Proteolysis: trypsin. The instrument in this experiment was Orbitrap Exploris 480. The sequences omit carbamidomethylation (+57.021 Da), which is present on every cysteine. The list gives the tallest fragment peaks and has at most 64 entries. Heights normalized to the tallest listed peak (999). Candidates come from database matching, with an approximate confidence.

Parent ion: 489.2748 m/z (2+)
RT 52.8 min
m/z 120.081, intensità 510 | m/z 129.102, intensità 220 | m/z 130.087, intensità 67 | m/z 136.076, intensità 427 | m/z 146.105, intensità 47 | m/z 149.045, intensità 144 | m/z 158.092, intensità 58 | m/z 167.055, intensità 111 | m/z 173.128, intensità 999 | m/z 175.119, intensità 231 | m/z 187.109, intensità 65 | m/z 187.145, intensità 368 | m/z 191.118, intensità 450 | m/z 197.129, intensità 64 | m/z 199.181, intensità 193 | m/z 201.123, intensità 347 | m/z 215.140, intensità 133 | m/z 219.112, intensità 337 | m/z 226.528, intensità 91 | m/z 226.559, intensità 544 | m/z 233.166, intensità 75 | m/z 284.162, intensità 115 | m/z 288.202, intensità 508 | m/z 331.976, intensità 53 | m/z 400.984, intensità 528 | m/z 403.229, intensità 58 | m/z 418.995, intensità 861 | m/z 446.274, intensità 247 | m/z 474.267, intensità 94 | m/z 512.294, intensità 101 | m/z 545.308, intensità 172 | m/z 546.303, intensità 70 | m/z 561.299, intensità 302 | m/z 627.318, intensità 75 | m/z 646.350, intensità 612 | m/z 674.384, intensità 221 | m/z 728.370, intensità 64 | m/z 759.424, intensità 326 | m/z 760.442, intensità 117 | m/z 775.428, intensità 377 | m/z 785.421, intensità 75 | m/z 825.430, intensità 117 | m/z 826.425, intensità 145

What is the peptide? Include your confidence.
  AFITAADLR: 99%

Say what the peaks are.
646.350 → y6
120.081 → imm(F)
288.202 → y2
191.118 → a2
219.112 → b2
175.119 → y1
545.308 → y5
474.267 → y4
785.421 → b8-H2O
403.229 → y3
158.092 → y1-NH3

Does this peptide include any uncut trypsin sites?
None present.

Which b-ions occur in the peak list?
b2.

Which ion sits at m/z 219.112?
You are looking at b2 at m/z 219.112, which corresponds to the first 2 residues (AF), charge 1+.